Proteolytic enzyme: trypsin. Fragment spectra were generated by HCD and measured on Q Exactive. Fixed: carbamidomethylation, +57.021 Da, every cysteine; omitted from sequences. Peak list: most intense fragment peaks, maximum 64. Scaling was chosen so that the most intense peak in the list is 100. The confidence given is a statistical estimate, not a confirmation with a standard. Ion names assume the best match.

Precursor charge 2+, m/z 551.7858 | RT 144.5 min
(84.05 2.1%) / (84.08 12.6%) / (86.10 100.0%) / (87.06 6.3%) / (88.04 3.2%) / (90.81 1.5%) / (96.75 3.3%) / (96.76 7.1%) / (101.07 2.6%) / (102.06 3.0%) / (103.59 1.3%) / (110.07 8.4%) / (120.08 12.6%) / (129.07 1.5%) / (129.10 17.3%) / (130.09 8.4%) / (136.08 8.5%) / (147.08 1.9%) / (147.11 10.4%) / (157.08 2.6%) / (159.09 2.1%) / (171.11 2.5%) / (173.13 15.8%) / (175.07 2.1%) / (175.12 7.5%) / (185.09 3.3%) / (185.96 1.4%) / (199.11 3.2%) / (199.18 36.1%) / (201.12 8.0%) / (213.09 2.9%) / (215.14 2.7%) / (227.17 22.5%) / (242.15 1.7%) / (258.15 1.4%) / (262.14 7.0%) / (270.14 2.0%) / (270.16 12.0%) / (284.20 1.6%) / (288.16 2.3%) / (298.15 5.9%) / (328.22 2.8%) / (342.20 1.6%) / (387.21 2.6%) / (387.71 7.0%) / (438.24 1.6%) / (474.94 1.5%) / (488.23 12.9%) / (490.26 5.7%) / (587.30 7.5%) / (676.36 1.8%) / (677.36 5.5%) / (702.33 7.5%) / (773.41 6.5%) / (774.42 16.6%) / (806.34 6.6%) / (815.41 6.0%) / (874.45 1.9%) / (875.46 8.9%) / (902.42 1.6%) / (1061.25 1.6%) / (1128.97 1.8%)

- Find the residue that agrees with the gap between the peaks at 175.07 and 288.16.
  The match is leucine or isoleucine (L/I): gap 113.09, residue mass 113.08.

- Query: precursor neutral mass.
  Subtract 1.00728 from the m/z and multiply the result by 2: 1101.557 Da.

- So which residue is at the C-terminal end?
  Lysine, i.e. K.

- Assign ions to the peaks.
  y1 +K (147.11), y2 +D (262.14), y4 +PE (488.23), y5 +V (587.30), y6 +D (702.33), y7 +L (815.41), b2 +SS (175.07), b3 +I (288.16), y1-H2O (129.10), y1-NH3 (130.09), a2 (147.08), imm. E-H2O (84.05), imm. K-NH3 (84.08), imm. L/I (86.10), imm. D (88.04), imm. E (102.06)

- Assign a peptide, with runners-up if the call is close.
  - SSILDVPEDK: 99%
Probably mixed in: LITPSVVSER (2+, m/z 550.82): y1 (175.12), b2 (227.17), b3 (328.22), y4 (490.26), y6 (676.36), y7 (773.41)